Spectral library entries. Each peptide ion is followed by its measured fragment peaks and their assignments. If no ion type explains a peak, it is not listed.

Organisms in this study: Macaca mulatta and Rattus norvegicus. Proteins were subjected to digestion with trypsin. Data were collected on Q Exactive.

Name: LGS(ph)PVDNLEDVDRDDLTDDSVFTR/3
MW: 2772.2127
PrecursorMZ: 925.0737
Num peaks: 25
217.081 8 internal TD
227.065 15 internal ED-H2O
240.132 24 b3-H3PO4+
245.075 17 internal ED
338.109 29 b3+
436.252 14 b5-H3PO4+
609.334 39 y5+
720.337 22 y12++
724.360 27 y6+
777.849 8 y13++
827.388 24 y14++
884.905 12 y15++
892.418 15 p-H3PO4+++
940.424 30 y8+
949.417 33 y16++
1005.955 23 y17++
1053.514 19 y9+
1062.983 36 y18++
1111.505 8 y19-H2O++
1111.992 14 y19-NH3++
1120.494 100 y19++
1168.530 19 y10+
1170.028 21 y20++
1218.563 40 y21++
1283.583 20 y11+
Match probability: 90%